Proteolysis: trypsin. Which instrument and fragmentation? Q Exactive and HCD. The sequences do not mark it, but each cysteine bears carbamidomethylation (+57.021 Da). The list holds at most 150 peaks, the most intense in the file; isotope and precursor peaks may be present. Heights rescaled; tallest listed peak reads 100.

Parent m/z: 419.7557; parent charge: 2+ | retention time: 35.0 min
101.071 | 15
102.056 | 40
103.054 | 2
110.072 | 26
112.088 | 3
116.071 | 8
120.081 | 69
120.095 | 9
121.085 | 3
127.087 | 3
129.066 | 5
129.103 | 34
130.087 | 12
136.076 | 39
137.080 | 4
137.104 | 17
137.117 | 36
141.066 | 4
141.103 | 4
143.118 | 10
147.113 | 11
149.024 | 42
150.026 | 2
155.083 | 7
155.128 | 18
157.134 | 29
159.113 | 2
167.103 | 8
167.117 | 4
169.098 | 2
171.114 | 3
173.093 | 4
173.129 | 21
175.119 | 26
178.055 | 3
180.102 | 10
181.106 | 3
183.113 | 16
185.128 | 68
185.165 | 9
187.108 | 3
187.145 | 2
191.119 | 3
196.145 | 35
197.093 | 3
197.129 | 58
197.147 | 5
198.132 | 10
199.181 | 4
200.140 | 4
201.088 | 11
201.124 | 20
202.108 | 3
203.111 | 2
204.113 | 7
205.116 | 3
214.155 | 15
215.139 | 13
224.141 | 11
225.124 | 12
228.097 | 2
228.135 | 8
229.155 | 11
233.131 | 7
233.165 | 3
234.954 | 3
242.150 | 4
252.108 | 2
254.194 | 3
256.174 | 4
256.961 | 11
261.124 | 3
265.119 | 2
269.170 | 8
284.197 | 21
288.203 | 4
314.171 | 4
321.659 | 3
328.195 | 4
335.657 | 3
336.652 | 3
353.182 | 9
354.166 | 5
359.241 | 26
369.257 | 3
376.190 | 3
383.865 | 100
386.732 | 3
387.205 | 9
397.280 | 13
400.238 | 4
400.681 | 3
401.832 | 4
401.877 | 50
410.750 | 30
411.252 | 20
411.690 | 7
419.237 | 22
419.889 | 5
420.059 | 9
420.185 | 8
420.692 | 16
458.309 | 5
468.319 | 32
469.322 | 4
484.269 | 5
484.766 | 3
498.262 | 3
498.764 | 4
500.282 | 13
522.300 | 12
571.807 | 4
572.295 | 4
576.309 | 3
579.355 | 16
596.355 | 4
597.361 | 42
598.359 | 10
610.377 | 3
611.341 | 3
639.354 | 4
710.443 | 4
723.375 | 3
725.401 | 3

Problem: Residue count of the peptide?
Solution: A total of 7 residues.

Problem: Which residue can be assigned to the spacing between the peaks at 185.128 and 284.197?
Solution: The peaks are 99.069 apart, matching valine (V) with residue mass 99.068.

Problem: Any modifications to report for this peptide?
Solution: Yes. Modification(s): a heavy SILAC label on R7.

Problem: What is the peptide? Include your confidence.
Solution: {"QLEAIVR(+10.01)": 0.99}

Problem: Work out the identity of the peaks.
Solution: 101.071 a1; 102.056 imm. E; 167.117 y1-H2O; 185.128 y1; 214.155 a2; 224.141 b2-H2O; 225.124 b2-NH3; 242.150 b2; 284.197 y2; 314.171 internal-LEA; 353.182 b3-H2O; 354.166 b3-NH3; 397.280 y3; 410.750 p-H2O^2; 411.252 p-H2O^2 M+1; 468.319 y4; 469.322 y4 M+1; 579.355 y5-H2O; 597.361 y5; 598.359 y5 M+1; 710.443 y6